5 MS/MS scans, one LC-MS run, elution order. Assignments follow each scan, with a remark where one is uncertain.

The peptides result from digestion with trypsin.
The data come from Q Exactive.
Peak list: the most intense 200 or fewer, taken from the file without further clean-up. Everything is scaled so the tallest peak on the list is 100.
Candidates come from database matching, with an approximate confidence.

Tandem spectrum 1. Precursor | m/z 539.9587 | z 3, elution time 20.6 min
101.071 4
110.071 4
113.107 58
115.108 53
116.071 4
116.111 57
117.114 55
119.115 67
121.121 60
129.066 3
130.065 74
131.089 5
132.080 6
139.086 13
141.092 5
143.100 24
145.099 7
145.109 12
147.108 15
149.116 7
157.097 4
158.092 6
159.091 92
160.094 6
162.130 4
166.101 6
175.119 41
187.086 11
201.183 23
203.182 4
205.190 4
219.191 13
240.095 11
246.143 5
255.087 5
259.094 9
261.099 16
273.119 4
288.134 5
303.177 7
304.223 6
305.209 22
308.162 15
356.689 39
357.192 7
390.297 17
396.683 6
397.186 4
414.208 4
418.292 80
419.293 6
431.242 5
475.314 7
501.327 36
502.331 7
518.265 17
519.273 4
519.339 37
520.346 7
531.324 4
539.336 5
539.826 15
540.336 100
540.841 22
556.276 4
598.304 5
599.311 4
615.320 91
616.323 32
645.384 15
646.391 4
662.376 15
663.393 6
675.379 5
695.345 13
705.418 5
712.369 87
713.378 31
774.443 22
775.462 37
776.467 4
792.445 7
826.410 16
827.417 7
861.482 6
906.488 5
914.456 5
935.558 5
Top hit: (+304.21)-ITWSNPP(+15.99)AQGAR
Match probability: 50%
Also possible: other - 50%
Neutral mass: 1616.854 Da
Assigned peaks: imm(Q) 101.071, tag reporter 113.107, tag reporter 115.108, tag reporter 116.111, tag reporter 117.114, tag reporter 119.115, tag reporter 121.121, internal GA 129.066, y(1)-NH3 158.092, imm(W) 159.091, imm(W)+i 160.094, y(1) 175.119, internal TW 288.134, y(3) 303.177, whole tag 305.209, y(6)^2 308.162, y(7)^2 356.689, y(7)^2+i 357.192, a(1) 390.297, y(4)-NH3 414.208, b(1) 418.292, b(1)+i 419.293, b(2)-H2O 501.327, b(2)-H2O+i 502.331, b(2) 519.339, b(2)+i 520.346, y(6) 615.320, y(6)+i 616.323, y(7)-NH3 695.345, b(3) 705.418, y(7) 712.369, y(7)+i 713.378, b(4)-H2O 774.443, b(4) 792.445, y(8) 826.410, y(8)+i 827.417, b(5) 906.488

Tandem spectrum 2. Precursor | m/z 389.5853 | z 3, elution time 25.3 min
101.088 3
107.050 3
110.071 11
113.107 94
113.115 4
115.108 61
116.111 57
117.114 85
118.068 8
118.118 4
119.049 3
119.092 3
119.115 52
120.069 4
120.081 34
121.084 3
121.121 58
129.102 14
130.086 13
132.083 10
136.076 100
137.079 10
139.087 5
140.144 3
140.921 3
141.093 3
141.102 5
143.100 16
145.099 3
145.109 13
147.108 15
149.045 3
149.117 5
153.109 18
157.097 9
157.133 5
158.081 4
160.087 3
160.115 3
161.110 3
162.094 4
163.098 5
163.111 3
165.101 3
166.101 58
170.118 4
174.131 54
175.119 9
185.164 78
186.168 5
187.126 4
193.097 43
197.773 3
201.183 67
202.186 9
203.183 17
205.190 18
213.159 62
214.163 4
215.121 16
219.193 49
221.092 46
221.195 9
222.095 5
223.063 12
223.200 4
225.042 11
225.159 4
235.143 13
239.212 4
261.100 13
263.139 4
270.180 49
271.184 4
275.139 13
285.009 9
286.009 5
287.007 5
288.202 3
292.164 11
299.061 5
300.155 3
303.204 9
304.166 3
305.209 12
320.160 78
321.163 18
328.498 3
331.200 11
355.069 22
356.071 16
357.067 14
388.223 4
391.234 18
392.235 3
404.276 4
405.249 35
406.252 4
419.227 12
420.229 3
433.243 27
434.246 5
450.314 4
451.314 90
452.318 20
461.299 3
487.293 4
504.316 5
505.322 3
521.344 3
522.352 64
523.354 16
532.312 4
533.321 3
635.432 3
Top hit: IVGYVLAK(+304.21)
Match probability: 99%
Mods: an iTRAQ 8-plex tag on K8
Mass error: -3.1 ppm
Neutral mass: 1165.734 Da
Order taken from the database: I1-V2
Assigned peaks: tag reporter 113.107, tag reporter 113.115, tag reporter 115.108, tag reporter 116.111, tag reporter 117.114, tag reporter 118.118, tag reporter 119.115, tag reporter 121.121, imm(Y) 136.076, imm(Y)+i 137.079, a(2) 185.164, a(2)+i 186.168, b(2) 213.159, b(2)+i 214.163, b(3) 270.180, b(3)+i 271.184, whole tag 305.209, internal VGY 320.160, internal VGY+i 321.163, a(4) 405.249, a(4)+i 406.252, internal VGYV 419.227, internal VGYV+i 420.229, b(4) 433.243, b(4)+i 434.246, y(1) 451.314, y(1)+i 452.318, a(5) 504.316, a(5)+i 505.322, y(2) 522.352, y(2)+i 523.354, b(5) 532.312, y(3) 635.432

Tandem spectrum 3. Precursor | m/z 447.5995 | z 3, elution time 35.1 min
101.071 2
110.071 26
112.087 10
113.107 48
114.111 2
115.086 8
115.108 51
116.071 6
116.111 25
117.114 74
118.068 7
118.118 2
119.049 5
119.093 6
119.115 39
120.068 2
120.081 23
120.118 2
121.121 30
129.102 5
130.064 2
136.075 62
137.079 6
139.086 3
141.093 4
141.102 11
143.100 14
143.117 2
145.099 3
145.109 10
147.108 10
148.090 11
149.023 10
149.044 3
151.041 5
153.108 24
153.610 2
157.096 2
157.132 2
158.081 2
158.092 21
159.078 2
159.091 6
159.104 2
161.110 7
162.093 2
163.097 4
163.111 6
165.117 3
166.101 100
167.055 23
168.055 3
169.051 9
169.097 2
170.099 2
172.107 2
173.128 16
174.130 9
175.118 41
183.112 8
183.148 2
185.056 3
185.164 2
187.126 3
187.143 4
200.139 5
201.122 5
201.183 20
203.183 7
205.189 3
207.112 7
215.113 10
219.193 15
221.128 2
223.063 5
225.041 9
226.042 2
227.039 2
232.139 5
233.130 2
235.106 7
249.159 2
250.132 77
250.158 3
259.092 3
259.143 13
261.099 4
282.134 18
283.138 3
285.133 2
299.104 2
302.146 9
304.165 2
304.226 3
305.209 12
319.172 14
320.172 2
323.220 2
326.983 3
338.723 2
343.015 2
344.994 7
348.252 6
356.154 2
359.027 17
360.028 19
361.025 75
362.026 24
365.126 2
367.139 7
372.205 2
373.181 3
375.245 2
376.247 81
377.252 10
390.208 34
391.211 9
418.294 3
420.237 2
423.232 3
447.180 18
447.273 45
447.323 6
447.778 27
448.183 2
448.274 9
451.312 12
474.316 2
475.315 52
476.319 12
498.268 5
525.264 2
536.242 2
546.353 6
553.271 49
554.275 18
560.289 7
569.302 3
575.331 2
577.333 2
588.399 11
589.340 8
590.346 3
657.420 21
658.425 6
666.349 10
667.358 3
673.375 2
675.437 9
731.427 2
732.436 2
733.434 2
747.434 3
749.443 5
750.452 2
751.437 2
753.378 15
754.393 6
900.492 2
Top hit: (+304.21)-AVLSLYASGR
Match probability: 99%
Mods: an iTRAQ 8-plex tag on the N-terminus
Mass error: +0.0 ppm
Neutral mass: 1339.777 Da
Order taken from the database: none
Assigned peaks: imm(R-NH3) 112.087, tag reporter 113.107, tag reporter 114.111, tag reporter 115.108, tag reporter 116.111, tag reporter 117.114, tag reporter 118.118, tag reporter 119.115, tag reporter 120.118, tag reporter 121.121, imm(Y) 136.075, imm(Y)+i 137.079, y(1)-NH3 158.092, y(1) 175.118, y(2)-NH3 215.113, y(2) 232.139, y(3)-NH3 302.146, whole tag 305.209, y(3) 319.172, y(3)+i 320.172, a(1) 348.252, y(4)-NH3 373.181, b(1) 376.247, b(1)+i 377.252, y(4) 390.208, y(4)+i 391.211, b(2) 475.315, b(2)+i 476.319, y(5)-NH3 536.242, y(5) 553.271, y(5)+i 554.275, b(3) 588.399, b(4)-H2O 657.420, b(4)-H2O+i 658.425, y(6) 666.349, y(6)+i 667.358, b(4) 675.437, y(7) 753.378

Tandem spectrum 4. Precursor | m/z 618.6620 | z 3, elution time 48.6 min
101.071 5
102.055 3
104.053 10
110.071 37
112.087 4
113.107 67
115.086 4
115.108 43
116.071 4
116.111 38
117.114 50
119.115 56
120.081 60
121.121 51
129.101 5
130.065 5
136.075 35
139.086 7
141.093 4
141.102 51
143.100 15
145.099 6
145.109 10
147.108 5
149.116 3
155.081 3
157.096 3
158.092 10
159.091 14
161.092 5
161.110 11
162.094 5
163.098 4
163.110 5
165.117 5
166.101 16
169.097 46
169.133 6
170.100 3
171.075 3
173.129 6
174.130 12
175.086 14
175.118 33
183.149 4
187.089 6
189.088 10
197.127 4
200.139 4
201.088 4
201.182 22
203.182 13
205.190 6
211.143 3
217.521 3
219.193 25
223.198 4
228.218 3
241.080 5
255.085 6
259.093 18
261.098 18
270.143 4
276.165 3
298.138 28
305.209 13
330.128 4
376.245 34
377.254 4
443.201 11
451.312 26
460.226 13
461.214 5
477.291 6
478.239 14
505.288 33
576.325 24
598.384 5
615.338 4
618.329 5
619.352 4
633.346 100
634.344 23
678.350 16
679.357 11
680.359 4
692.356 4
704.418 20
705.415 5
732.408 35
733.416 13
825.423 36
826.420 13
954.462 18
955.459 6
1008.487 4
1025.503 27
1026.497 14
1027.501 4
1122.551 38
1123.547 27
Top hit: (+304.21)-AEAGVPAEFSIW(+15.99)TR
Match probability: 90%
Mods: an iTRAQ 8-plex tag on the N-terminus and oxidation on W12
Mass error: +0.8 ppm
Neutral mass: 1852.964 Da
Order taken from the database: S10-I11
Assigned peaks: imm(E) 102.055, imm(R-NH3) 112.087, tag reporter 113.107, tag reporter 115.108, tag reporter 116.111, tag reporter 117.114, tag reporter 119.115, tag reporter 121.121, internal GV-CO 129.101, internal PA-CO 141.102, internal GV 157.096, y(1)-NH3 158.092, imm(W) 159.091, internal PA 169.097, internal VP-CO 169.133, internal PA+i 170.100, y(1) 175.118, internal VP 197.127, internal EA 201.088, y(2) 276.165, internal PAE 298.138, whole tag 305.209, b(1) 376.245, y(3)-H2O 460.226, y(3)-NH3 461.214, a(2) 477.291, y(3) 478.239, b(2) 505.288, b(3) 576.325, b(4)-H2O 615.338, b(4) 633.346, b(4)+i 634.344, y(5) 678.350, y(5)+i 679.357, y(5)+2i 680.359, a(5) 704.418, a(5)+i 705.415, b(5) 732.408, b(5)+i 733.416, y(6) 825.423, y(6)+i 826.420, y(7) 954.462, y(7)+i 955.459, y(8)-NH3 1008.487, y(8) 1025.503, y(9) 1122.551, y(9)+i 1123.547

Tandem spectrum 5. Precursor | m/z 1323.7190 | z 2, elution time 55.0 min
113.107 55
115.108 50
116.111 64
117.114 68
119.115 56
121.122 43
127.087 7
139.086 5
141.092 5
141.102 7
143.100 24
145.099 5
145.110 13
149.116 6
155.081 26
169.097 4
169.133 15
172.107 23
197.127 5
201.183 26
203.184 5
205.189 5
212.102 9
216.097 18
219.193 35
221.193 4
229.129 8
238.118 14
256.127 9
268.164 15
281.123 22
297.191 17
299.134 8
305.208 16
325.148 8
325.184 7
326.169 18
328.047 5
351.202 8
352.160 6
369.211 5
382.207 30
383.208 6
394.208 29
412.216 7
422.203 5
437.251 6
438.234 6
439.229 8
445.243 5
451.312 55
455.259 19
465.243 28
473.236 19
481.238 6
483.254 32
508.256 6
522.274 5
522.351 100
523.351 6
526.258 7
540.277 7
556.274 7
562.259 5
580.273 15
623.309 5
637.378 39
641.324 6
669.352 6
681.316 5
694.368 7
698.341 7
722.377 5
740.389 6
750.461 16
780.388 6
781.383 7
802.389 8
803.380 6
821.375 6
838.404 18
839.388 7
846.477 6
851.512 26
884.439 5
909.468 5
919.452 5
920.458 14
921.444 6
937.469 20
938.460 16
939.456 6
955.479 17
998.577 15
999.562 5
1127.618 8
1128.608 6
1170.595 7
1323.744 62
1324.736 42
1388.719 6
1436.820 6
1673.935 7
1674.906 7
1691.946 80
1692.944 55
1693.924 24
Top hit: ASGPGLNTTGVPASLPVEFTIDAK(+304.21)
Match probability: 99%
Mods: an iTRAQ 8-plex tag on K24
Mass error: +0.6 ppm
Neutral mass: 2645.423 Da
Order taken from the database: A1-G3, P4-L6, N7-T8, T9-V11, P12-S14, L15-V17
Assigned peaks: tag reporter 113.107, tag reporter 115.108, tag reporter 116.111, tag reporter 117.114, tag reporter 119.115, tag reporter 121.122, internal GP-CO 127.087, internal PA-CO 141.102, internal GP 155.081, internal PA 169.097, internal VP-CO 169.133, internal VP 197.127, internal GPG 212.102, b(3) 216.097, internal PAS-H2O 238.118, internal PAS 256.127, internal PGL 268.164, internal SGPG 299.134, whole tag 305.208, internal GPGL 325.184, internal PVE 326.169, b(5)-H2O 352.160, internal PASL 369.211, internal PGLN 382.207, internal PGLN+i 383.208, y(1) 451.312, a(6) 455.259, b(6)-H2O 465.243, internal PVEF 473.236, b(6) 483.254, y(2) 522.351, y(2)+i 523.351, b(7)-NH3 580.273, y(3) 637.378, b(8)-NH3 681.316, b(8) 698.341, y(4) 750.461, b(9)-H2O 781.383, b(10)-H2O 838.404, b(10)-NH3 839.388, y(13)^2 846.477, y(5) 851.512, b(11)-H2O 937.469, b(11)-NH3 938.460, b(11)-NH3+i 939.456, b(11) 955.479, y(6) 998.577, y(7) 1127.618, y(10) 1436.820, y(13)-H2O 1673.935, y(13)-NH3 1674.906, y(13) 1691.946, y(13)+i 1692.944